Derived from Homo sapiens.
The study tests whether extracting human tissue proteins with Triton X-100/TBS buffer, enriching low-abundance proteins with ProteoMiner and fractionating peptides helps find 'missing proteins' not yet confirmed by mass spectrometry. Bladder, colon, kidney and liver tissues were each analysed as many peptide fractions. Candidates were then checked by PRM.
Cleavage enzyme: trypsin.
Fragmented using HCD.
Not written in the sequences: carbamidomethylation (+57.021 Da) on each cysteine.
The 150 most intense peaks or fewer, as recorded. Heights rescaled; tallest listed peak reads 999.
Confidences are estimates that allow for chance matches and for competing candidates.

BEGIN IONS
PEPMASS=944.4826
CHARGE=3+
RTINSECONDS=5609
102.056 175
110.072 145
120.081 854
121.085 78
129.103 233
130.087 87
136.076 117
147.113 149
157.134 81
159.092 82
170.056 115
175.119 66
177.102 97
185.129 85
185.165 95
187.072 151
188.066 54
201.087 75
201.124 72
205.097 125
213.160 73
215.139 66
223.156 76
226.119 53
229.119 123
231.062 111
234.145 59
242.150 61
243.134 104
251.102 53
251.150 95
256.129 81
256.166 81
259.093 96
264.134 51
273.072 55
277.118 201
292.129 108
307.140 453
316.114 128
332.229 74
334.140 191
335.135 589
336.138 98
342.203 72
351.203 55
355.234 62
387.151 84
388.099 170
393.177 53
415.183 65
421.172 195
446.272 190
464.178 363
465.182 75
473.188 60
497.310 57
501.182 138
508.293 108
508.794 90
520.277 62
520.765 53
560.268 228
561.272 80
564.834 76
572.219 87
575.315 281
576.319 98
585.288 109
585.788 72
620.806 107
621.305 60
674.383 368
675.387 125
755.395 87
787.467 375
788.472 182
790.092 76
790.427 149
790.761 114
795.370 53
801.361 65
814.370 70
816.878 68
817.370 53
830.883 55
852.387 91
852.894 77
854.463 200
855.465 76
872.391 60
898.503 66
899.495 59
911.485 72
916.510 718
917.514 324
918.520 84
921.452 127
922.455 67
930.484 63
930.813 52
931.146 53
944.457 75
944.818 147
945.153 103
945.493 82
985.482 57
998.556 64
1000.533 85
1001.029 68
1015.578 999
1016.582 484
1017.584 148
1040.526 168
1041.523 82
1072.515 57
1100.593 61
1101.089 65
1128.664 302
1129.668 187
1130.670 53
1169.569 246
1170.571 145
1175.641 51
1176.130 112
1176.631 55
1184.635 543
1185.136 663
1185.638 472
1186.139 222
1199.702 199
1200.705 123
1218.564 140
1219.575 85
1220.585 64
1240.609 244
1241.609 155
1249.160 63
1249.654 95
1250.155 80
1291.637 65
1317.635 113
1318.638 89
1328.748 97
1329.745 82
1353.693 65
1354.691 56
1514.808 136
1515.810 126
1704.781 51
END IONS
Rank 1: [+43.0058]-SGFEPASLKEEVGEEAIVELVENGKK
Confidence: 0.99
Other contenders: none in contention
Monoisotopic mass: 2830.4236 Da; Explained intensity: 71%; Protein: Myosin-9 (MYH9, P35579); Protein positions: 39-64
Annotated peaks:
102.056: Imm-E
120.081: Imm-F
121.085: Imm-F 13C
129.103: y1-H2O+
130.087: y1-NH3+
147.113: y1+
157.134: internal AI-CO
170.056: b2-H2O+
177.102: internal GF-CO
185.129: internal AI
185.165: internal IV-CO
187.072: internal GE
188.066: b2+
201.087: internal EA
201.124: internal SL
205.097: internal GF
213.160: internal IV
215.139: internal EL-CO
229.119: internal EV
243.134: internal EL
256.129: internal PAS
259.093: internal EE
277.118: internal FE
307.140: a3+
316.114: internal GEE
332.229: y3+
334.140: internal GFE
335.135: b3+
336.138: b3+ 13C
342.203: internal IVE
387.151: internal GEEA
415.183: internal EEVG
446.272: y4+
464.178: b4+
465.182: b4+ 13C
497.310: internal PASLK
508.293: y9++
508.794: y9++ 13C
564.834: y10++
575.315: y5+
576.319: y5+ 13C
674.383: y6+
675.387: y6+ 13C
787.467: y7+
788.472: y7+ 13C
814.370: b8-H2O+
816.878: b15++
852.387: b16++
852.894: b16++ 13C
898.503: y8-H2O+
916.510: y8+
917.514: y8+ 13C
918.520: y8+ 13C2
998.556: y9-NH3+
1000.533: y18++
1001.029: y18++ 13C
1015.578: y9+
1016.582: y9+ 13C
1017.584: y9+ 13C2
1100.593: y20++
1101.089: y20++ 13C
1128.664: y10+
1129.668: y10+ 13C
1130.670: y10+ 13C2
1176.130: y22-NH3++
1176.631: y22-NH3++ 13C
1184.635: y22++
1185.136: y22++ 13C
1185.638: y22++ 13C2
1186.139: y22++ 13C3
1199.702: y11+
1200.705: y11+ 13C
1218.564: b11+
1219.575: b11+ 13C
1220.585: b11+ 13C2
1249.160: y23++
1249.654: y23++ 13C
1250.155: y23++ 13C2
1317.635: b12+
1318.638: b12+ 13C
1328.748: y12+
1329.745: y12+ 13C
1514.808: y14+
1515.810: y14+ 13C